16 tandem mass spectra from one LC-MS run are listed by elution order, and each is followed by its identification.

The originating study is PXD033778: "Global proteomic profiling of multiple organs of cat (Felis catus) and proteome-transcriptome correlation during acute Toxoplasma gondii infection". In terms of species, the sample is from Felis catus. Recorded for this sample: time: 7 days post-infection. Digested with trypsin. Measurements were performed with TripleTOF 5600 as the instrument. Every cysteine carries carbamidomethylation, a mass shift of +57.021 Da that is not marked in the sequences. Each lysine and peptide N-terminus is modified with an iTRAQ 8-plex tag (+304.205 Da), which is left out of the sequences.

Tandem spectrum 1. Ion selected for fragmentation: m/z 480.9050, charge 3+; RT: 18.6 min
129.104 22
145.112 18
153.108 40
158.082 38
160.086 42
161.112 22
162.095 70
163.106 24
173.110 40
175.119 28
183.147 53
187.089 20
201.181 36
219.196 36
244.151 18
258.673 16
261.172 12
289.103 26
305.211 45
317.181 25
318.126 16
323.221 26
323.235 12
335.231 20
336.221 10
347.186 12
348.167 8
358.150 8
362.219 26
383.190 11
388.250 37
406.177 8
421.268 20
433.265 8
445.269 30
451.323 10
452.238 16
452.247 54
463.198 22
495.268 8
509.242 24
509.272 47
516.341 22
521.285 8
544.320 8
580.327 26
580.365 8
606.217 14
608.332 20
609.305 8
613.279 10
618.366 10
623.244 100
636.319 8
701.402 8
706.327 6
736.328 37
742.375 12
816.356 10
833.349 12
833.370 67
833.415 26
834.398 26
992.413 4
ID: M(+15.99)GVPICGACR [very strong]
Explained peaks: 175.119 (y1), 623.244 (y5), 736.328 (y6), 833.370 (y7), 452.247 (b1), 509.272 (b2), 608.332 (b3), 318.126 (y2-NH3), 606.217 (y5-NH3), 816.356 (y7-NH3), 445.269 (b2-CH4SO), 305.211 (cleaved tag)

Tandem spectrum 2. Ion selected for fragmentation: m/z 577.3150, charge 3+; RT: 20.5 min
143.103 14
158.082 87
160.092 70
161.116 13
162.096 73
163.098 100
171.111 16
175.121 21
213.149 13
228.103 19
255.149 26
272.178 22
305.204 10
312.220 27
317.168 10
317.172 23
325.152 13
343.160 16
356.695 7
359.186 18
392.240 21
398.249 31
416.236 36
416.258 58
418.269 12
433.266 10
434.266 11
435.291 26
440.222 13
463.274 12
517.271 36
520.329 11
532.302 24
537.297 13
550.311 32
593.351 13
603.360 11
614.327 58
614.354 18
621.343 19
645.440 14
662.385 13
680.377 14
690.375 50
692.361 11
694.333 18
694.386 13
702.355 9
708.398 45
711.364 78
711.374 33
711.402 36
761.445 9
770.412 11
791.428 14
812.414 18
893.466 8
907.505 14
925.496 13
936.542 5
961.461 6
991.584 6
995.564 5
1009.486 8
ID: SASASPLTPPSSAPR [very strong]
Explained peaks: 175.121 (y1), 517.271 (y5), 614.327 (y6), 711.374 (y7), 812.414 (y8), 925.496 (y9), 392.240 (b1), 463.274 (b2), 550.311 (b3), 621.343 (b4), 255.149 (y2-NH3), 694.333 (y7-NH3), 907.505 (y9-H2O), 532.302 (b3-H2O), 690.375 (b5-H2O), 435.291 (a2), 593.351 (a4), 343.160 (int. SASP)

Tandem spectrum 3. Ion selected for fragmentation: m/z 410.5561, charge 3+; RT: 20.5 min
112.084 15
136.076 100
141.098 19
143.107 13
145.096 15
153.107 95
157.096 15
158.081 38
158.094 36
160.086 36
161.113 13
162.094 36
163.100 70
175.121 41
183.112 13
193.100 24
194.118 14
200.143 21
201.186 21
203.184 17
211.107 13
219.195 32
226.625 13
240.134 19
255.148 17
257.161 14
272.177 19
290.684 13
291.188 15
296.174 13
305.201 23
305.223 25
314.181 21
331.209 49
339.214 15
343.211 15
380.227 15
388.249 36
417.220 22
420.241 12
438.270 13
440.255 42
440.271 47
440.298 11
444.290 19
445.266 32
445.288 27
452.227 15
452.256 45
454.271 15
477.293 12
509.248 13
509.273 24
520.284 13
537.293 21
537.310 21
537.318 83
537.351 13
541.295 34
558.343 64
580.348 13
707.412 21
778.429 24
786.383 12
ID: M(+15.99)GYNIGVR [very strong]
Explained peaks: 175.121 (y1), 331.209 (y3), 444.290 (y4), 558.343 (y5), 778.429 (y7), 452.256 (b1), 509.273 (b2), 786.383 (b4), 158.094 (y1-NH3), 257.161 (y2-NH3), 314.181 (y3-NH3), 136.076 (immonium Y)

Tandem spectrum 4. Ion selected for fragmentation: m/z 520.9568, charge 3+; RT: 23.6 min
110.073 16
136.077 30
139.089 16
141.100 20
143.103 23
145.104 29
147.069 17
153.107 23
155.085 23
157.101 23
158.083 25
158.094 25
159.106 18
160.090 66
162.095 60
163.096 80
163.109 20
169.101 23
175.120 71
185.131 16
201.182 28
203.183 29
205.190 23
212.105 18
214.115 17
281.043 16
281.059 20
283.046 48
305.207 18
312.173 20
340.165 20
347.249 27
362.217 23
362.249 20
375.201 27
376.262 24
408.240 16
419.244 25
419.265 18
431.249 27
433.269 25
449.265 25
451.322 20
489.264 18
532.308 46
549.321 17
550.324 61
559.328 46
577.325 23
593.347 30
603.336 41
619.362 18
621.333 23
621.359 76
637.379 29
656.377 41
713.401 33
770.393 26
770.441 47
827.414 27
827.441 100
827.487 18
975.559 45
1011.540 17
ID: GSTALGGGPALAER [very strong]
Explained peaks: 175.120 (y1), 375.201 (y3), 559.328 (y5), 656.377 (y6), 713.401 (y7), 827.441 (y9), 1011.540 (y11), 449.265 (b2), 550.324 (b3), 621.359 (b4), 158.094 (y1-NH3), 431.249 (b2-H2O), 532.308 (b3-H2O), 603.336 (b4-H2O), 212.105 (int. GGP)

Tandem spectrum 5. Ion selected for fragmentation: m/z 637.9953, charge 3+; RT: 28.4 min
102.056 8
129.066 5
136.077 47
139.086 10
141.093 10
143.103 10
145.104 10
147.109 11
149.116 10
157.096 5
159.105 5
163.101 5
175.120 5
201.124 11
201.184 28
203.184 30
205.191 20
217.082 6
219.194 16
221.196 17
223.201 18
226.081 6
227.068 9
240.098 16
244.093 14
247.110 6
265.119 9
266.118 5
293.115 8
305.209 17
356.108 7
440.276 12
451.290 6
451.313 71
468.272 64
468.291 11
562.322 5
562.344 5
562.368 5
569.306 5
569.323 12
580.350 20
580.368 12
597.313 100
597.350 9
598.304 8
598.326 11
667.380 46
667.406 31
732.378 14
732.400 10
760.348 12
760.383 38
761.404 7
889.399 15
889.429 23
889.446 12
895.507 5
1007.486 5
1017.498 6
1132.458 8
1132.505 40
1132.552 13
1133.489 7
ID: YEYEQDLSEK [very strong]
Explained peaks: 451.313 (y1), 580.368 (y2), 667.380 (y3), 895.507 (y5), 468.272 (b1), 597.313 (b2), 760.383 (b3), 889.429 (b4), 1017.498 (b5), 1132.505 (b6), 562.344 (y2-H2O), 440.276 (a1), 569.323 (a2), 732.378 (a3), 201.124 (int. LS), 217.082 (int. SE), 244.093 (int. QD), 265.119 (int. EY-CO), 293.115 (int. EY), 102.056 (immonium E), 136.077 (immonium Y)

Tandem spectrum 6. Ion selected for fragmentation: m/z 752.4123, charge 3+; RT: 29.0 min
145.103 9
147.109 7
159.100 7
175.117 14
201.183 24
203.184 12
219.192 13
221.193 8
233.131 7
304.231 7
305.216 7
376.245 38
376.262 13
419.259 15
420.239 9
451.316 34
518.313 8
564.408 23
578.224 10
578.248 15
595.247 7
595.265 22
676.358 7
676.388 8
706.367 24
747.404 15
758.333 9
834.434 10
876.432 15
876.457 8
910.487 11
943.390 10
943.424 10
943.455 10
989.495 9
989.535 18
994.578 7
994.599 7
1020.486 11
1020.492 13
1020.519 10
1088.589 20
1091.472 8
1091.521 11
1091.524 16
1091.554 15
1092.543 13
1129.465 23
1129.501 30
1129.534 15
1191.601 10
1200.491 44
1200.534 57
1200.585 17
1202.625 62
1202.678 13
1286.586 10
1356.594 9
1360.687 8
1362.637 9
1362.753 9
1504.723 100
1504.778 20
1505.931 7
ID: DGTQQEGAVASTELLK [strong]
Explained peaks: 451.316 (y1), 564.408 (y2), 994.599 (y6), 420.239 (b1), 706.367 (b4), 834.434 (b5), 1020.492 (b7), 1091.524 (b8)

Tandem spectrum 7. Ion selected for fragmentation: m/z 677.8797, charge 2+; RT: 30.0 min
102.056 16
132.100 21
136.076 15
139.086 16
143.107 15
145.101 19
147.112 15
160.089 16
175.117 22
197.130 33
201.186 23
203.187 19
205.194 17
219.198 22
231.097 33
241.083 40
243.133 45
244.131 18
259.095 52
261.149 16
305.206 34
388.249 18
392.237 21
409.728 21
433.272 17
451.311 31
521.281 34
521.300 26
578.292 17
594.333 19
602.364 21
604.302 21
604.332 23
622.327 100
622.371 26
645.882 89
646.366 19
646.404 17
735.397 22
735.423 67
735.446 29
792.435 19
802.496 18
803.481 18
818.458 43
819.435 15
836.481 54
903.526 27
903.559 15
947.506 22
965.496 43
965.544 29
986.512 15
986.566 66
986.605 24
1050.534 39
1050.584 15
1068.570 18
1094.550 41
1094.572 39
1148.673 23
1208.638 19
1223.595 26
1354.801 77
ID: M(+15.99)TVTNLLSR [strong]
Explained peaks: 175.117 (y1), 602.364 (y5), 903.526 (y8), 735.397 (b4-H2O)

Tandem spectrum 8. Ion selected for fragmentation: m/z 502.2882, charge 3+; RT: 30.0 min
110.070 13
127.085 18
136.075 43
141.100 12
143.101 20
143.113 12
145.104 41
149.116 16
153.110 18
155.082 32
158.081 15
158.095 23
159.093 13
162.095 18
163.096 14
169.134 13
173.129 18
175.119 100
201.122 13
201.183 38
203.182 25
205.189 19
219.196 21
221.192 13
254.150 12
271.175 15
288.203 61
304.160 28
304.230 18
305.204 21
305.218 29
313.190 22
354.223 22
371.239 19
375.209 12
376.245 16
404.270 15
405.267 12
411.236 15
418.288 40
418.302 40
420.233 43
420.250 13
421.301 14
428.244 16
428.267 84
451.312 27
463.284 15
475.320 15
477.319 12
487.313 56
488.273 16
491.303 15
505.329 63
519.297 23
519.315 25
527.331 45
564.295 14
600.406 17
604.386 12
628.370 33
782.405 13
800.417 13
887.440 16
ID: LSLSGDTVGPVR [very strong]
Explained peaks: 175.119 (y1), 371.239 (y3), 428.267 (y4), 527.331 (y5), 628.370 (y6), 800.417 (y8), 418.302 (b1), 505.329 (b2), 158.095 (y1-NH3), 411.236 (y4-NH3), 782.405 (y8-H2O), 487.313 (b2-H2O), 600.406 (b3-H2O), 254.150 (int. VGP)

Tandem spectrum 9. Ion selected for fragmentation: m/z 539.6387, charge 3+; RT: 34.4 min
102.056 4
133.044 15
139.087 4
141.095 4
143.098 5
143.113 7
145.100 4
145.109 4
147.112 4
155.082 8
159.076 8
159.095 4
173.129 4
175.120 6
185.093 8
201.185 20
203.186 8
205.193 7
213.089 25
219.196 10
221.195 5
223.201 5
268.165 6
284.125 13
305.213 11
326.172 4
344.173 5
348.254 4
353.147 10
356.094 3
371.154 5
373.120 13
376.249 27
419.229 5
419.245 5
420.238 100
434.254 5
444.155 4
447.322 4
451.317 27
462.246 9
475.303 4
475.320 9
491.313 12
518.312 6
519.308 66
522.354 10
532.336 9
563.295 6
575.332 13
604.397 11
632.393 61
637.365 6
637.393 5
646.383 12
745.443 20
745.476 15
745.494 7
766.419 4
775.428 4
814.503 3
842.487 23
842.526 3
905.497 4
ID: AVGNEPGIITWR [very strong]
Explained peaks: 175.120 (y1), 462.246 (y3), 575.332 (y4), 745.443 (y6), 842.487 (y7), 376.249 (b1), 475.320 (b2), 532.336 (b3), 646.383 (b4), 775.428 (b5), 344.173 (y2-NH3), 563.295 (y10-NH3 2+), 348.254 (a1), 447.322 (a2), 268.165 (int. PGI), 284.125 (int. EPG), 102.056 (immonium E), 159.095 (immonium W), 305.213 (cleaved tag)

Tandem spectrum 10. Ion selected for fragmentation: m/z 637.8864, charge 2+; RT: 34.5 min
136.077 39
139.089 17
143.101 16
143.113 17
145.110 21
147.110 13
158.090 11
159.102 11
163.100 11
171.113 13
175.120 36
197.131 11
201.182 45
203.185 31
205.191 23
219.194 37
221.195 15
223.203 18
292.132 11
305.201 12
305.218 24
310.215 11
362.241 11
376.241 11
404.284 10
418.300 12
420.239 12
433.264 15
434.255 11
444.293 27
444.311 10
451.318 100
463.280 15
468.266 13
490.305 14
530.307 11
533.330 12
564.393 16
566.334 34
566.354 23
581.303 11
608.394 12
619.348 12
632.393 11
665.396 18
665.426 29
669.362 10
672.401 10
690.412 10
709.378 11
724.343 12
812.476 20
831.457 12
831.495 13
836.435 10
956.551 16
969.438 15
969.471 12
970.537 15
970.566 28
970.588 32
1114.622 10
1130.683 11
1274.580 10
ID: GQILDAVVR [strong]
Explained peaks: 175.120 (y1), 444.293 (y4), 672.401 (y6), 362.241 (b1), 490.305 (b2), 831.495 (b5), 158.090 (y1-NH3)

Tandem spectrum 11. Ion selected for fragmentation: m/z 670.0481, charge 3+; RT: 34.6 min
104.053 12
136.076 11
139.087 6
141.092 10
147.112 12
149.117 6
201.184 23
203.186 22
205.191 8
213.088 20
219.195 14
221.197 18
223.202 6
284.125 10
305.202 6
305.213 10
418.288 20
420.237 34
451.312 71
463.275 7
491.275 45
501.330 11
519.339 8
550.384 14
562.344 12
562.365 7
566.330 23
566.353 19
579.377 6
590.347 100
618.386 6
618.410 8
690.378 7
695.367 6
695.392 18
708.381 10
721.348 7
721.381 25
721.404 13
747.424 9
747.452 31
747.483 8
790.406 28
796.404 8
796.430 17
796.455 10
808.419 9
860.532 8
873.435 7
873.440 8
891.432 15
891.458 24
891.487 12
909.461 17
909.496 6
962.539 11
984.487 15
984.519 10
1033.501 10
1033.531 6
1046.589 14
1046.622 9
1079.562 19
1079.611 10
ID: LTVELADPDAEVK [very strong]
Explained peaks: 451.312 (y1), 550.384 (y2), 962.539 (y6), 418.288 (b1), 519.339 (b2), 618.410 (b3), 747.452 (b4), 860.532 (b5), 1046.589 (b7), 501.330 (b2-H2O), 305.213 (cleaved tag)

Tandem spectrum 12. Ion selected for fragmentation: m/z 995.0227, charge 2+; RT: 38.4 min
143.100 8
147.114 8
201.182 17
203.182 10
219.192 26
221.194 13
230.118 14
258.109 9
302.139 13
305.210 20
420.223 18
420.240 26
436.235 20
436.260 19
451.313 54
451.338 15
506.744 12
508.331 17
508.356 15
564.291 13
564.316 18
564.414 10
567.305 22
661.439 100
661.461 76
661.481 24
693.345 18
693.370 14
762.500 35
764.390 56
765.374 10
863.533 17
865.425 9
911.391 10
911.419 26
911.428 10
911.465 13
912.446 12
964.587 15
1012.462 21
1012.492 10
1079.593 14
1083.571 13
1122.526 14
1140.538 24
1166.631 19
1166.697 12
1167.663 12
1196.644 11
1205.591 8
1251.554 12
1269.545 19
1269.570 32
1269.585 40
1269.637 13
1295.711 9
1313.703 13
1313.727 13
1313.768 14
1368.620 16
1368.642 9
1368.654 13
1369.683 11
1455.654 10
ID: DFPELTMEVDGK [strong]
Explained peaks: 451.313 (y1), 508.331 (y2), 1083.571 (y7), 1196.644 (y8), 420.240 (b1), 567.305 (b2), 305.210 (cleaved tag)

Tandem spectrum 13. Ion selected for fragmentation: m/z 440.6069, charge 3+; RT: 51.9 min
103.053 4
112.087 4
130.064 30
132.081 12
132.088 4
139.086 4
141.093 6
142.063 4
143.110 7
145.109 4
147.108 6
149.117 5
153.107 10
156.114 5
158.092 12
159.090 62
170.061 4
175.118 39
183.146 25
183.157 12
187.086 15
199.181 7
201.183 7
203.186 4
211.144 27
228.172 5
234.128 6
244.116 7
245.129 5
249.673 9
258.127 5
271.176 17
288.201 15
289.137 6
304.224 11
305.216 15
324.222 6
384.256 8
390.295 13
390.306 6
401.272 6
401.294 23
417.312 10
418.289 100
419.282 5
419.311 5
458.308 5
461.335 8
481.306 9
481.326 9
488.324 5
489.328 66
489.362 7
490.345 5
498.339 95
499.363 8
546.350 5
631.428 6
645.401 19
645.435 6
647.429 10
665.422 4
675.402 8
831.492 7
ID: LAWFPLIR [very strong]
Explained peaks: 175.118 (y1), 288.201 (y2), 401.294 (y3), 498.339 (y4), 249.673 (y4 2+), 645.401 (y5), 831.492 (y6), 418.289 (b1), 489.328 (b2), 675.402 (b3), 158.092 (y1-NH3), 271.176 (y2-NH3), 384.256 (y3-NH3), 481.306 (y4-NH3), 390.306 (a1), 461.335 (a2), 647.429 (a3), 211.144 (int. PL), 245.129 (int. FP), 112.087 (immonium R-NH3), 159.090 (immonium W)

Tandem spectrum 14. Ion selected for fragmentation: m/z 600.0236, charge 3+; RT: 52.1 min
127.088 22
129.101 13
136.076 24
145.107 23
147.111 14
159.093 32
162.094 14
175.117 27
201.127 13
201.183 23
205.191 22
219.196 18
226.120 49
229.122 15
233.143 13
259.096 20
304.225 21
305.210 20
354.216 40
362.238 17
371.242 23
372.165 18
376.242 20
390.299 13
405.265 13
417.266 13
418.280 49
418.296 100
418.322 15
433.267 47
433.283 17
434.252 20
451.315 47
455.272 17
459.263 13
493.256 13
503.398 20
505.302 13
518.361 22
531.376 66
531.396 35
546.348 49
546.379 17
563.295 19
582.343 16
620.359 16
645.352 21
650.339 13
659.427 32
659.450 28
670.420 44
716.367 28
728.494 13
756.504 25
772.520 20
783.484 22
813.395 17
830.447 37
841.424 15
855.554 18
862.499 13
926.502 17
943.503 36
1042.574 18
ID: LLPQVLNAWNLGR [very strong]
Explained peaks: 175.117 (y1), 459.263 (y4), 645.352 (y5), 716.367 (y6), 943.503 (y8), 1042.574 (y9), 418.296 (b1), 531.376 (b2), 855.554 (b5), 813.395 (y7-NH3), 390.299 (a1), 372.165 (int. NAW), 159.093 (immonium W), 305.210 (cleaved tag)

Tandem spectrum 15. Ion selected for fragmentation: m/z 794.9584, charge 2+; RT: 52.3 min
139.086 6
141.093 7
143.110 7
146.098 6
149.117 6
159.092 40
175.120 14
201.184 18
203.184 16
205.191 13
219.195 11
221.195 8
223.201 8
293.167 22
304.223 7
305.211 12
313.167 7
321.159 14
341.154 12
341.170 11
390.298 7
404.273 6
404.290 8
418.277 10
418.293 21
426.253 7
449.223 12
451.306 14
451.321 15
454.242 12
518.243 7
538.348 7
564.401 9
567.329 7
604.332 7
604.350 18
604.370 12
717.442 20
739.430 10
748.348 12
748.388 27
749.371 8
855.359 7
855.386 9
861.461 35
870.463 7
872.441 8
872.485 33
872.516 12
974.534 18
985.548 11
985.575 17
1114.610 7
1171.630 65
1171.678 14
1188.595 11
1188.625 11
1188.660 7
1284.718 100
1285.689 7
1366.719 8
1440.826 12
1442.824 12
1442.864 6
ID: LGELPGWILMR [very strong]
Explained peaks: 175.120 (y1), 872.485 (y7), 985.575 (y8), 1114.610 (y9), 1171.630 (y10), 418.293 (b1), 604.370 (b3), 717.442 (b4), 390.298 (a1), 567.329 (int. PGWIL), 159.092 (immonium W), 305.211 (cleaved tag)

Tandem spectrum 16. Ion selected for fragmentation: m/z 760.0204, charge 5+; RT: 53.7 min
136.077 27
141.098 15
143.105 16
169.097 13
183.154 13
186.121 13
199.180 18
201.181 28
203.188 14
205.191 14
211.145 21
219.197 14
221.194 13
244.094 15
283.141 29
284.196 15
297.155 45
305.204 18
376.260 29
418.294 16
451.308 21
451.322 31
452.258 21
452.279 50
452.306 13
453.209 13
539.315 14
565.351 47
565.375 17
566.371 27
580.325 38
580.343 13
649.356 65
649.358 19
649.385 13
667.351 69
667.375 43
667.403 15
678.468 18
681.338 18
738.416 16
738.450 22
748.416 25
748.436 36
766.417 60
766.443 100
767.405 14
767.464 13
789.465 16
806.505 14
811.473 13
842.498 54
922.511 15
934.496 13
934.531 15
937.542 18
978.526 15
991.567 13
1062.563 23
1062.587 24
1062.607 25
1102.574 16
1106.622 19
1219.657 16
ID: FQSVPAQPGQTSPLLQYFGILLDQGQLNK [strong]
Explained peaks: 451.322 (y1), 565.351 (y2), 806.505 (y4), 991.567 (y6), 1106.622 (y7), 452.279 (b1), 580.343 (b2), 667.375 (b3), 766.443 (b4), 934.531 (b6), 1062.587 (b7), 789.465 (y4-NH3), 649.358 (b3-H2O), 748.436 (b4-H2O), 738.450 (a4), 283.141 (int. QPG), 284.196 (int. GIL), 297.155 (int. PAQ), 136.077 (immonium Y)